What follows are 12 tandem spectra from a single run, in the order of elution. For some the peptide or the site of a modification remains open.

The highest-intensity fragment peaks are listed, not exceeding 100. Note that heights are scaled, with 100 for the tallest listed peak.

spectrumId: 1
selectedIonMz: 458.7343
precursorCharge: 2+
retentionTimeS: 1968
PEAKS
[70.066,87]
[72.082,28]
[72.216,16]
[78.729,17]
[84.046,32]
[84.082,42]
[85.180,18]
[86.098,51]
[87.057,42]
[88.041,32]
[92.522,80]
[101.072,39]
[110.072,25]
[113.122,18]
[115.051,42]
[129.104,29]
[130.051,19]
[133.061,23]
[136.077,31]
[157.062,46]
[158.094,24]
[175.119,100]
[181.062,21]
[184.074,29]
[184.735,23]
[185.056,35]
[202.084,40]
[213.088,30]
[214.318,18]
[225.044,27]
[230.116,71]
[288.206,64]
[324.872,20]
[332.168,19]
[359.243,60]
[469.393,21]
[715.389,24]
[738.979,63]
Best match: SNNNQALR
Match confidence: 98%
Stretches of unproven order: S1-N2, N3-Q5
Fragment assignments: 175.12 y1, 288.21 y2, 359.24 y3, 715.39 y6, 202.08 b2, 158.09 y1-NH3, 184.07 b2-H2O, 185.06 b2-NH3, 84.05 imm. Q-NH3, 86.10 imm. L/I, 87.06 imm. N, 101.07 imm. Q

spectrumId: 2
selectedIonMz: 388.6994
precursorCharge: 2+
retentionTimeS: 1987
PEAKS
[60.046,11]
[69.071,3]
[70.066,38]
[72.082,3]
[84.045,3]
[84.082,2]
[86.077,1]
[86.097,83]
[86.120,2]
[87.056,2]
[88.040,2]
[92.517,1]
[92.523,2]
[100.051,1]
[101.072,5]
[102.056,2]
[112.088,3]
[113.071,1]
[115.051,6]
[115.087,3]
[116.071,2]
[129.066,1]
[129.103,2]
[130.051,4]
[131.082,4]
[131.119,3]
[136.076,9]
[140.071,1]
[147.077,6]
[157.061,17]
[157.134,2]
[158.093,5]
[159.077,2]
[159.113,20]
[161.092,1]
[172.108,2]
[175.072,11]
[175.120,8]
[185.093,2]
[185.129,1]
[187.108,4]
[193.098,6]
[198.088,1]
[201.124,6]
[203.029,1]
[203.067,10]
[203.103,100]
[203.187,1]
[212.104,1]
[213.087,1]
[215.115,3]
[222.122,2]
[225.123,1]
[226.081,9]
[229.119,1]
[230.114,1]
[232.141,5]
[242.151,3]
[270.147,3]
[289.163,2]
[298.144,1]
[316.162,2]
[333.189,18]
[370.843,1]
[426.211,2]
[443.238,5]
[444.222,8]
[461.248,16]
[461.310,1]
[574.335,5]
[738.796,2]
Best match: SDIQTGR
Match confidence: 95%
Stretches of unproven order: S1-D2
Fragment assignments: 175.12 y1, 232.14 y2, 333.19 y3, 461.25 y4, 574.34 y5, 203.07 b2, 158.09 y1-NH3, 215.12 y2-NH3, 316.16 y3-NH3, 443.24 y4-H2O, 444.22 y4-NH3, 222.12 y4-H2O^2, 298.14 b3-H2O, 175.07 a2, 60.05 imm. S, 84.05 imm. Q-NH3, 86.10 imm. L/I, 88.04 imm. D, 101.07 imm. Q, 112.09 imm. R-NH3

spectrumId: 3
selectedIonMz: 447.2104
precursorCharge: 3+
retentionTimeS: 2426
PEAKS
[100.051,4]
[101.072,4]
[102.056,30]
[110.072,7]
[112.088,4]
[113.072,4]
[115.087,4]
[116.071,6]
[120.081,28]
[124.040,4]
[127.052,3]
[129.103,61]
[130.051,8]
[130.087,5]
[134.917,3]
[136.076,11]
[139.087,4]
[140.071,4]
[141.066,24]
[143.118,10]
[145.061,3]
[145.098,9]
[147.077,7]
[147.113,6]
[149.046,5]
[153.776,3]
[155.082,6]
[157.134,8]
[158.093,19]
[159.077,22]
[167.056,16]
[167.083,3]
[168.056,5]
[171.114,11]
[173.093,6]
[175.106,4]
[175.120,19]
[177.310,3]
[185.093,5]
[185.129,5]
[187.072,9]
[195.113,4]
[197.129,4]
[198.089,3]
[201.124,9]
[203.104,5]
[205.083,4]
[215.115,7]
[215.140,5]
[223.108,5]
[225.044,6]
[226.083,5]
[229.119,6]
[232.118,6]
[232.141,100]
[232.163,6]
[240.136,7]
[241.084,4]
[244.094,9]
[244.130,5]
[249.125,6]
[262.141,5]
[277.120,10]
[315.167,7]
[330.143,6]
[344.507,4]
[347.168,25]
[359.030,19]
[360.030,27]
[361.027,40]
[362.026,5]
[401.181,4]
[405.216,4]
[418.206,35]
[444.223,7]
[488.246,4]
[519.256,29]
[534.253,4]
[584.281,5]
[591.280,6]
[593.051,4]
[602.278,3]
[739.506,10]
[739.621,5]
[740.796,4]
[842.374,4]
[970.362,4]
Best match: GEKFEETTADGR
Match confidence: 99%
Stretches of unproven order: G1-E2, F4-E5, E6-T7
Fragment assignments: 175.12 y1, 232.14 y2, 347.17 y3, 418.21 y4, 519.26 y5, 187.07 b2, 315.17 b3, 591.28 b5, 158.09 y1-NH3, 215.12 y2-NH3, 330.14 y3-NH3, 401.18 y4-NH3, 444.22 b4-H2O, 223.11 b4-NH3^2, 159.08 a2, 244.09 internal ADG, 405.22 internal EKF, 102.06 imm. E, 112.09 imm. R-NH3, 120.08 imm. F

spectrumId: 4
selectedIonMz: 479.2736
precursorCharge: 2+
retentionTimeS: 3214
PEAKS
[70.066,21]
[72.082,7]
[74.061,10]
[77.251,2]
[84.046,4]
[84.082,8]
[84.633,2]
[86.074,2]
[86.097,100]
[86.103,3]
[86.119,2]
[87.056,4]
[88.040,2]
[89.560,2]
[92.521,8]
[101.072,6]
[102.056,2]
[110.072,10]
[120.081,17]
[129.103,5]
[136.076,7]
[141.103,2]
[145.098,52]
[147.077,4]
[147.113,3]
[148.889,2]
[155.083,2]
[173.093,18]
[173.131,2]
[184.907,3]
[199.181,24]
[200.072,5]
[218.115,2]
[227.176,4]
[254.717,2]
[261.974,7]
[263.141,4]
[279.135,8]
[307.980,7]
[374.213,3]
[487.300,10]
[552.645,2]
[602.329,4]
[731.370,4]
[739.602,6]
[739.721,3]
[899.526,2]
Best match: IIEDLRAQ
Match confidence: 90%
Stretches of unproven order: none
Fragment assignments: 147.08 y1, 218.12 y2, 374.21 y3, 487.30 y4, 602.33 y5, 731.37 y6, 227.18 b2, 199.18 a2, 84.05 imm. E-H2O, 86.10 imm. L/I, 88.04 imm. D, 101.07 imm. Q, 102.06 imm. E

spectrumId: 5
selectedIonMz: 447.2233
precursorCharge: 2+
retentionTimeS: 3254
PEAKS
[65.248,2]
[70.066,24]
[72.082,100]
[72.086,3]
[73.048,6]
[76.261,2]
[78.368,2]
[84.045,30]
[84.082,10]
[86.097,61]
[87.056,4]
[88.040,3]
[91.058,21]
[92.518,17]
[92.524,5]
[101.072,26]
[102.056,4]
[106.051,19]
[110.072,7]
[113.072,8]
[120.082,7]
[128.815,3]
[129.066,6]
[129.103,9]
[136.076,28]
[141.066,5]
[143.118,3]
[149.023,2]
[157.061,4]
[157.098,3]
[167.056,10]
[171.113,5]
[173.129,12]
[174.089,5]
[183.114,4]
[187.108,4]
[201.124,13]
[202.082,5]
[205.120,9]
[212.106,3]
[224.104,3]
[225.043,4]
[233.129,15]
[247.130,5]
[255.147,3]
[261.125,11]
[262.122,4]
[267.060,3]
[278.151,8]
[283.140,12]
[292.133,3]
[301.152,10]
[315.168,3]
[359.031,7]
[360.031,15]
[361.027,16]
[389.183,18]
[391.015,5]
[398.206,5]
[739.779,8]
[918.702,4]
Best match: NSVPYQVS
Match confidence: 65%
Fragment assignments: 106.05 y1, 205.12 y2, 202.08 b2, 301.15 b3, 398.21 b4, 88.04 y1-H2O, 187.11 y2-H2O, 315.17 y3-H2O, 283.14 b3-H2O, 87.06 a1, 174.09 a2, 389.18 internal PYQ, 70.07 imm. P, 72.08 imm. V, 84.05 imm. Q-NH3, 101.07 imm. Q, 136.08 imm. Y

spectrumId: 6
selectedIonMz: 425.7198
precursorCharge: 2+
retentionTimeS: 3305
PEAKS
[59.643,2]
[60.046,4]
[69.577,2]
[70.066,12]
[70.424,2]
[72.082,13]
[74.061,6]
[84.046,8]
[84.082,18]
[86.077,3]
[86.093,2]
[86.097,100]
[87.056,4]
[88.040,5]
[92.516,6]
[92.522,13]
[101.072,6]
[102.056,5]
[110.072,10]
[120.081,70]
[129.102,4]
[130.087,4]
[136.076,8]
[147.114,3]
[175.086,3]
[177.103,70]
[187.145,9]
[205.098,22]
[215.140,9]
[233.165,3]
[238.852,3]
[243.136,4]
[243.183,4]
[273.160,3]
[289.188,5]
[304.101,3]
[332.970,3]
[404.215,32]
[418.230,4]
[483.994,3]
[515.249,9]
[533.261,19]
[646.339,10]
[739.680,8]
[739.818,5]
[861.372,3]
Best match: GFLEQEK
Match confidence: 85%
Could also be: FGIQEEK (confidence 10%)
Stretches of unproven order: G1-F2, Q5-E6
Fragment assignments under the best match: 147.11 y1, 404.22 y3, 533.26 y4, 646.34 y5, 205.10 b2, 129.10 y1-H2O, 130.09 y1-NH3, 515.25 y4-H2O, 177.10 a2, 215.14 internal LE-CO, 243.14 internal LE, 84.05 imm. E-H2O, 84.08 imm. K-NH3, 86.10 imm. L/I, 101.07 imm. Q, 102.06 imm. E, 120.08 imm. F

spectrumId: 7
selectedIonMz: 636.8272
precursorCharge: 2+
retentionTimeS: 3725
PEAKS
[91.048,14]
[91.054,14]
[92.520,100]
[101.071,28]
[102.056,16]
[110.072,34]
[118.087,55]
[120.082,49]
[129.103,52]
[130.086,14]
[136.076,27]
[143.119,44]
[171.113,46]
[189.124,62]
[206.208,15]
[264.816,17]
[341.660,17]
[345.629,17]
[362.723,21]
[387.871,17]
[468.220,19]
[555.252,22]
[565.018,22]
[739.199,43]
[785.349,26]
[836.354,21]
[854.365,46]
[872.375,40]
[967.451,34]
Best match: SGVSHSETSLVAV
Match confidence: 99%
Stretches of unproven order: S1-H5, E7-T8, L10-V11
Fragment assignments: 118.09 y1, 189.12 y2, 468.22 b5, 555.25 b6, 785.35 b8, 872.38 b9, 171.11 y2-H2O, 854.37 b9-H2O, 967.45 b10-H2O, 102.06 imm. E, 110.07 imm. H

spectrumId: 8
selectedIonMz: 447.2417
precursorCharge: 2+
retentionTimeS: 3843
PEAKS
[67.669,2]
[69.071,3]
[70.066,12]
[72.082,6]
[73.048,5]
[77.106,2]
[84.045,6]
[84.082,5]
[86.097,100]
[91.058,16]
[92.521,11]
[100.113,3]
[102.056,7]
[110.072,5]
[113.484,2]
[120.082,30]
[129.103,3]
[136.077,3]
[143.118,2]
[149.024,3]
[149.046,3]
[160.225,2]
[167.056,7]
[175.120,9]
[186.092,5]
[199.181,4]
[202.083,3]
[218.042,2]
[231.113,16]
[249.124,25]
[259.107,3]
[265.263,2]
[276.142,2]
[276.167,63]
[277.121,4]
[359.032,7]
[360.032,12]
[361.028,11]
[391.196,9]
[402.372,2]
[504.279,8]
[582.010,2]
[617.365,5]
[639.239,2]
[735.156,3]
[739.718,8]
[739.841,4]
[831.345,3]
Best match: EFIIDTR
Match confidence: 98%
Stretches of unproven order: E1-F2
Fragment assignments: 175.12 y1, 276.17 y2, 391.20 y3, 504.28 y4, 617.37 y5, 277.12 b2, 259.11 b2-H2O, 102.06 a1, 249.12 a2, 84.05 imm. E-H2O, 86.10 imm. L/I, 120.08 imm. F

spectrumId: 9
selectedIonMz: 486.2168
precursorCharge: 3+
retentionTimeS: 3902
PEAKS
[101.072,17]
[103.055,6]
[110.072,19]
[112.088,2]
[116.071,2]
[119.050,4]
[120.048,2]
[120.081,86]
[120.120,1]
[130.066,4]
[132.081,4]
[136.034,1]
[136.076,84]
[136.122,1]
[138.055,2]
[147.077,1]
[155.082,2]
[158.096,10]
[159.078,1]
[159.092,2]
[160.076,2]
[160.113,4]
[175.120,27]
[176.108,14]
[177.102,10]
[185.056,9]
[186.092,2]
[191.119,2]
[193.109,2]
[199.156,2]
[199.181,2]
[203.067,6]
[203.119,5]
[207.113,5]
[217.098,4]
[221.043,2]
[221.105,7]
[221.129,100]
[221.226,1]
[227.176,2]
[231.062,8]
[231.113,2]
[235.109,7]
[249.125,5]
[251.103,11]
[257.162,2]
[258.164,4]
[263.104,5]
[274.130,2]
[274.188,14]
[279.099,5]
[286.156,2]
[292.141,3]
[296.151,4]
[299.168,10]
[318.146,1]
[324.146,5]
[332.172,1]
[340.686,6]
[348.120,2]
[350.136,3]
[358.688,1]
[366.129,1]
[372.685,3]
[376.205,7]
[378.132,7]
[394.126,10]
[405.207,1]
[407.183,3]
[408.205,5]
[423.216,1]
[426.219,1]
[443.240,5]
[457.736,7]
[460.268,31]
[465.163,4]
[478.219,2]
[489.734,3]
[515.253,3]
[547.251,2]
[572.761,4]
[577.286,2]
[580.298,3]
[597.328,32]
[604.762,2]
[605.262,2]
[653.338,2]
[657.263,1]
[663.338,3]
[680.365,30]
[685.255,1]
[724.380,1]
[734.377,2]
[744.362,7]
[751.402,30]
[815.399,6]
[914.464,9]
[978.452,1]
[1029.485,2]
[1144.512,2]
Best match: TFDDYAM[Oxidation]HWVR
Match confidence: 99%
Stretches of unproven order: T1-F2
Fragment assignments: 175.12 y1, 274.19 y2, 460.27 y3, 597.33 y4, 299.17 y4^2, 744.36 y5, 372.69 y5^2, 815.40 y6, 408.21 y6^2, 489.73 y7^2, 547.25 y8^2, 604.76 y9^2, 249.13 b2, 257.16 y2-NH3, 443.24 y3-NH3, 580.30 y4-NH3, 680.37 y5-CH4SO, 340.69 y5-CH4SO^2, 751.40 y6-CH4SO, 376.21 y6-CH4SO^2, 914.46 y7-CH4SO, 457.74 y7-CH4SO^2, 515.25 y8-CH4SO^2, 1144.51 y9-CH4SO, 572.76 y9-CH4SO^2, 231.11 b2-H2O, 221.13 a2, 203.07 internal DD-CO, 207.11 internal YA-CO, 231.06 internal DD, 235.11 internal YA, 251.10 internal DY-CO, 263.10 internal FD, 279.10 internal DY, 286.16 internal WV, 296.15 internal HW-CO, 324.15 internal HW, 350.14 internal DYA, 378.13 internal FDD, 394.13 internal DDY, 423.22 internal HWV, 465.16 internal DDYA, 110.07 imm. H, 112.09 imm. R-NH3, 120.08 imm. F, 136.08 imm. Y, 159.09 imm. W, 605.26 y9^2 13C

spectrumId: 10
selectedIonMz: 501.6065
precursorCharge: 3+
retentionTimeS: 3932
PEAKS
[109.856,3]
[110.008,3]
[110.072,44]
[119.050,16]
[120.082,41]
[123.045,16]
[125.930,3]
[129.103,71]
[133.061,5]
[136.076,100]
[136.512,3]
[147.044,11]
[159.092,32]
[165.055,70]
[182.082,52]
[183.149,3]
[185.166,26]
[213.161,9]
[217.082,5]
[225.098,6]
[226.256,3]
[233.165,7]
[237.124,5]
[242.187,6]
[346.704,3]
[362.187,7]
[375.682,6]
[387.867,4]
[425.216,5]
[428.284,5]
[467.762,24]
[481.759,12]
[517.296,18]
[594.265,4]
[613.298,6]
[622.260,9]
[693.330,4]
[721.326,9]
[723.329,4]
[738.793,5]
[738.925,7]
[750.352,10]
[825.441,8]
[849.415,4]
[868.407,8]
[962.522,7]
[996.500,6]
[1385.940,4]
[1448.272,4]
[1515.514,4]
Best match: VLKSGPQDHVFIY
Match confidence: 70%
Fragment assignments: 182.08 y1, 213.16 b2, 428.28 b4, 825.44 b8, 962.52 b9, 481.76 b9^2, 346.70 b7-H2O^2, 185.17 a2, 242.19 internal LK, 110.07 imm. H, 120.08 imm. F, 136.08 imm. Y

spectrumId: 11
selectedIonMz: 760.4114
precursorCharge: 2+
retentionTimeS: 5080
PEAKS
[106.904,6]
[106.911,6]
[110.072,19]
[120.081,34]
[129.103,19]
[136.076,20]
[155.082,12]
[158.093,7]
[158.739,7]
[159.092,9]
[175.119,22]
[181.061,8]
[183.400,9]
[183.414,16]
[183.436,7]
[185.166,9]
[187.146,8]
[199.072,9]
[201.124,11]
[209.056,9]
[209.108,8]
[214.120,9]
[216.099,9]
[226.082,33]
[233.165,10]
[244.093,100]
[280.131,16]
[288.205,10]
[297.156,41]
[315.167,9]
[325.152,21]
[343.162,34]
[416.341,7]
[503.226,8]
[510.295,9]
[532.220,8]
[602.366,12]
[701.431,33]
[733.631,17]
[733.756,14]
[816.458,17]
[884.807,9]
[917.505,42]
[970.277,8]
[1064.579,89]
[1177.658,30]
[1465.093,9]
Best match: ENVVFTDINSILR
Match confidence: 85%
Stretches of unproven order: E1-N2, V4-I8, N9-I11
Fragment assignments: 175.12 y1, 288.21 y2, 602.37 y5, 1177.66 y10, 244.09 b2, 343.16 b3, 158.09 y1-NH3, 226.08 b2-H2O, 325.15 b3-H2O, 216.10 a2, 315.17 a3, 120.08 imm. F

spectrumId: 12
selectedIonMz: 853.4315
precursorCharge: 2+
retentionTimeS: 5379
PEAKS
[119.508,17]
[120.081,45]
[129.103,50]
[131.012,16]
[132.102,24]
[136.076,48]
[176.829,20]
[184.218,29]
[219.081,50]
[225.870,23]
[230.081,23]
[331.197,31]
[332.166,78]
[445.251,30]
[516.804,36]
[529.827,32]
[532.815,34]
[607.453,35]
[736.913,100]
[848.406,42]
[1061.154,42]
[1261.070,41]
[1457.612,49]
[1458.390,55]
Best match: M[Oxidation]ALIQMGSVEEAVQAL
Match confidence: 90%
Stretches of unproven order: M1-A2, Q5-S8, V9-V13, Q14-A15
Fragment assignments: 132.10 y1, 331.20 y3, 219.08 b2, 332.17 b3, 445.25 b4, 848.41 b8

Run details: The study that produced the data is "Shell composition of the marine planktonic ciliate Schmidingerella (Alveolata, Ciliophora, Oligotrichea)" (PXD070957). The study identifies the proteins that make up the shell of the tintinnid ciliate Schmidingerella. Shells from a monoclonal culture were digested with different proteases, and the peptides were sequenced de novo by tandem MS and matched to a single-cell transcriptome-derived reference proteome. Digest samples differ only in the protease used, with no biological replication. Recorded for this sample: organism: Schmidingerella; strain: SPMC 176; material: shells; medium: artificial seawater with f/2 medium, fed Heterocapsa triquetra and Isochrysis galbana; extract: proteinase K then trypsin digest. Protein cleavage by trypsin. Fragment spectra were generated by HCD and measured on Q Exactive.